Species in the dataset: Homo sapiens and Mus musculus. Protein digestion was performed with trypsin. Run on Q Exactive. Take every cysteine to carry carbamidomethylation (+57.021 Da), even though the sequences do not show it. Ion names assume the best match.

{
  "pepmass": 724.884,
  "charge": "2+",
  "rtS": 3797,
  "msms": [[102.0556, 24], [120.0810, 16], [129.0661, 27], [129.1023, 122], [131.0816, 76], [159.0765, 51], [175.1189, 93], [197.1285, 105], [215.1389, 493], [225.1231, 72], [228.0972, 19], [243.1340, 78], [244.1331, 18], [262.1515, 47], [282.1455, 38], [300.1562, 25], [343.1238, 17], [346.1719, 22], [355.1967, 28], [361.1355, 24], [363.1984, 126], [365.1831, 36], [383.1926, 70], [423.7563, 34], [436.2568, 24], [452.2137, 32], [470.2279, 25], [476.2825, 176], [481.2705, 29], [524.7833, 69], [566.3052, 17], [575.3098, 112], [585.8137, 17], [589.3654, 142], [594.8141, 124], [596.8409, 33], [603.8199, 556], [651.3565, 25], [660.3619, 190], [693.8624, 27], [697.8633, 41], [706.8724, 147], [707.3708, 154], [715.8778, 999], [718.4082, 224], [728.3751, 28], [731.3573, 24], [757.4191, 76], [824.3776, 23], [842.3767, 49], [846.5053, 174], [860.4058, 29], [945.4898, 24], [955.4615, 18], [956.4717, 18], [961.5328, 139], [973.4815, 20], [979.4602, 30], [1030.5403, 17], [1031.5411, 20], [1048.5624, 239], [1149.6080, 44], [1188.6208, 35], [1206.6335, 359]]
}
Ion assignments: y(1) = 175.1189, y(2) = 262.1515, y(3) = 363.1984, y(4) = 476.2825, y(5) = 589.3654, y(6) = 718.4082, y(7) = 846.5053, y(7)^2 = 423.7563, y(8) = 961.5328, y(8)^2 = 481.2705, y(9) = 1048.5624, y(9)^2 = 524.7833, y(10) = 1149.6080, y(10)^2 = 575.3098, y(11) = 1206.6335, y(11)^2 = 603.8199, y(12)^2 = 660.3619, b(2) = 243.1340, b(3) = 300.1562, b(7) = 731.3573, b(8) = 860.4058, b(9) = 973.4815, y(3)-NH3 = 346.1719, y(9)-NH3 = 1031.5411, y(10)-H2O^2 = 566.3052, y(11)-H2O = 1188.6208, y(11)-H2O^2 = 594.8141, y(12)-H2O^2 = 651.3565, b(2)-H2O = 225.1231, b(3)-H2O = 282.1455, b(4)-H2O = 383.1926, b(5)-H2O = 470.2279, a(1) = 102.0556, a(2) = 215.1389, a(9) = 945.4898, p-H2O^2 = 715.8778, int(GT-CO) = 131.0816, int(GT) = 159.0765, int(GTSD) = 361.1355
Best hit: EIGTSDKEILTSR
ID confidence: 99%
Modified residues: none
Elemental formula: C60H105N17O24
Calculated monoisotopic mass: 1447.7518 Da
From protein: Polyribonucleotide nucleotidyltransferase 1, mitochondrial (PNPT1, Q8TCS8)
Position in protein: 120-132
Organism: Homo sapiens
Neutral mass: 1447.753 Da
Order not fixed by the main ion series: none